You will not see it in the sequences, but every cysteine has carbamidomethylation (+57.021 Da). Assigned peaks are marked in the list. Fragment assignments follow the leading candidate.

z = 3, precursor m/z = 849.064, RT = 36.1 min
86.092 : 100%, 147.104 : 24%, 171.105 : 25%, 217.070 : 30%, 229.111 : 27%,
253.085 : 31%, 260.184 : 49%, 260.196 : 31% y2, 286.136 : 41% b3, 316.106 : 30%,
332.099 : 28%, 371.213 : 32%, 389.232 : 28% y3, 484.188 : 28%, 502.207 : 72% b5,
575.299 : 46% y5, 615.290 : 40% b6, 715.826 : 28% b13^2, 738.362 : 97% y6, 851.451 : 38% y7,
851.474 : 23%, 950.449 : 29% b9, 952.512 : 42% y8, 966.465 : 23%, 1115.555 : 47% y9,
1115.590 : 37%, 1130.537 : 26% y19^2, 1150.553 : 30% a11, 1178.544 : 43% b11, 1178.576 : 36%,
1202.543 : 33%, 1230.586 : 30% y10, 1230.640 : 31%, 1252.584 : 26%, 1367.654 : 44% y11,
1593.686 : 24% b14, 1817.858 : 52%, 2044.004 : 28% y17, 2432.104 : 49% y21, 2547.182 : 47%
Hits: {"LGDTDLIAEVEHDYTIYGEELK plus a sodium ion in place of a proton (+21.982 Da), site not determined": 0.90}
Taxon: Helicobacter pylori

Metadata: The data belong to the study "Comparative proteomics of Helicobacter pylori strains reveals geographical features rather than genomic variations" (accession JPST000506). Conditions of this sample: organism: Helicobacter pylori. Digestion protease: trypsin.